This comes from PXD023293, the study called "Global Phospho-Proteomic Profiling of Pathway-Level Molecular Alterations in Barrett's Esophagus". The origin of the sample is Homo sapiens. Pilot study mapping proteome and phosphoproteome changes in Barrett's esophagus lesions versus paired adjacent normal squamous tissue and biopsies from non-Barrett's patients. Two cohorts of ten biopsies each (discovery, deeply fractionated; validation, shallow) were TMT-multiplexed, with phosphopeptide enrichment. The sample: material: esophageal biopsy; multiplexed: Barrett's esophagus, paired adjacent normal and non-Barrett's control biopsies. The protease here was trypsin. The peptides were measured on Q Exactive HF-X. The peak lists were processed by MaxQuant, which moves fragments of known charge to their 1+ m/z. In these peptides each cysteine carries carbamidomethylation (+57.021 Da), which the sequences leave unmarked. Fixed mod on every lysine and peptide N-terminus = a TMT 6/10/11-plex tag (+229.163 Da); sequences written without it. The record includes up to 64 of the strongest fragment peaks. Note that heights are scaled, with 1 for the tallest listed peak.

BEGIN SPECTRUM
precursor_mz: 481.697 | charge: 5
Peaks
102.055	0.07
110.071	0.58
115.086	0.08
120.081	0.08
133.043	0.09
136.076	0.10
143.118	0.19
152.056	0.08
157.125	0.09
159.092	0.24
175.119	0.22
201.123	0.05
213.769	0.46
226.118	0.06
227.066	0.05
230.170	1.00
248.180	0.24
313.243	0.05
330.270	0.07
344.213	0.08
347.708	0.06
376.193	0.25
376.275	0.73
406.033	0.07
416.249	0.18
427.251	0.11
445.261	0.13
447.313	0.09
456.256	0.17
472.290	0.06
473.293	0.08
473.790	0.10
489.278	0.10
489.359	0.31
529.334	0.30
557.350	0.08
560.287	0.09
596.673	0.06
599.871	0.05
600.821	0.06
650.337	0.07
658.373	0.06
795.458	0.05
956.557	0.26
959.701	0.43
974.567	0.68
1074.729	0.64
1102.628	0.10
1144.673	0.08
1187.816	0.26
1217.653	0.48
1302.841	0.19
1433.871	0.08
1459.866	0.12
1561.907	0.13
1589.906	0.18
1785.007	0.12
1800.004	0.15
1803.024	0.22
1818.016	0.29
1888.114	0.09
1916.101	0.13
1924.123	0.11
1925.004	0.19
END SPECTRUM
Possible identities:
#1 NTDGKQDLDKLIK (99%)
PTMs: only the fixed ones | Chemical formula: C95[13C]16H190N22[15N]4O31 | Intensity explained: 52% | Bond coverage: 11 of 12 | Protein match: Sciellin (SCEL, O95171) | Residues: 481-493 | Species: Homo sapiens | Neutral mass: 2403.449 Da | Order not shown by the fragments: G4-K5
Annotation: y1 376.275, y2 489.359, y4 959.701, y5 1074.729, y6 1187.816, y7 1302.841, b1 344.213, b2 445.261, b3 560.287, b5 974.567, b6 1102.628, b7 1217.653, b10 1803.024, b11 1916.101, b2-18 427.251, b5-18 956.557, b7-17^2 600.821, b10-18 1785.007, a11 1888.114, int DK 473.293, int DGKQ 658.373, whole tag 230.170